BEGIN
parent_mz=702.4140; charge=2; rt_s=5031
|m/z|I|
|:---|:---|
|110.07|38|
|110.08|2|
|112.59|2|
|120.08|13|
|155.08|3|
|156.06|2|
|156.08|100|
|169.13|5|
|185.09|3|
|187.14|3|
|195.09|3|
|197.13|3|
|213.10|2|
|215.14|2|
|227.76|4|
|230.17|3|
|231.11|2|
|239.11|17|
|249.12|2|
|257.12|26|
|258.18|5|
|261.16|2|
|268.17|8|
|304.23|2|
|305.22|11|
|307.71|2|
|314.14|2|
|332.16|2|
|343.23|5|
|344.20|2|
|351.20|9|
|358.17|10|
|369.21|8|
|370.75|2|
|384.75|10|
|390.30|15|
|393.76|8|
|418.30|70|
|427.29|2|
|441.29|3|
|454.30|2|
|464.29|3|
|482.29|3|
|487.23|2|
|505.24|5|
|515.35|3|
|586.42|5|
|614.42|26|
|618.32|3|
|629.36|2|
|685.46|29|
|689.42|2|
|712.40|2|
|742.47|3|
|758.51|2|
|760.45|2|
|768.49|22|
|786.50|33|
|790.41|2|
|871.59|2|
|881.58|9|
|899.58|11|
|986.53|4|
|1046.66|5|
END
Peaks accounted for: 156.08 y1, 418.30 b1, 110.07 imm(H), 786.50 b5, 685.46 b4, 614.42 b3, 257.12 y2, 768.49 b5-H2O, 239.11 y2-H2O, 390.30 a1, 120.08 imm(F), 305.22 tag ion, 899.58 b6, 358.17 y3, 881.58 b6-H2O, 268.17 int PVA, 369.21 int PVAT, 505.24 y4, 1046.66 b7, 169.13 int PV-CO, 586.42 a3, 986.53 y9, 482.29 int PVATI, 515.35 b2, 197.13 int PV, 187.14 int TI-CO, 618.32 y5, 871.59 a6, 790.41 y7, 487.23 y4-H2O, 215.14 int TI, 231.11 int FT-H2O, 629.36 int PVATIF, 261.16 int IF, 249.12 int FT, 758.51 a5
Candidate sequences:
1. (tmtpro)-LPVATIFTTH [0.99]
Mods: a TMTpro tag on the N-terminus; Elemental formula: C60[13C]7H107N13[15N]2O17; Theoretical neutral mass: 1402.8145 Da; Precursor mass error: -0.7 ppm; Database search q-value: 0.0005; Source protein: Glycogen [starch] synthase, muscle (GYS1, P13807); Residues: 196-205; Protein's organism: Homo sapiens; Neutral mass: 1402.813 Da; Termini: one end was not made by the enzyme; Residues whose order the peaks leave open: none

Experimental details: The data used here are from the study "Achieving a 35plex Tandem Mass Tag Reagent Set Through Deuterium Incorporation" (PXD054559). The biological source of the sample is Homo sapiens. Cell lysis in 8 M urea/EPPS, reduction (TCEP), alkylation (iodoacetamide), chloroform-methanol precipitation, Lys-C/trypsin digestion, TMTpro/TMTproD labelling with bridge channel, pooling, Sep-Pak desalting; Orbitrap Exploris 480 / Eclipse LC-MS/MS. The proteins underwent trypsin digestion. Fragmented using HCD.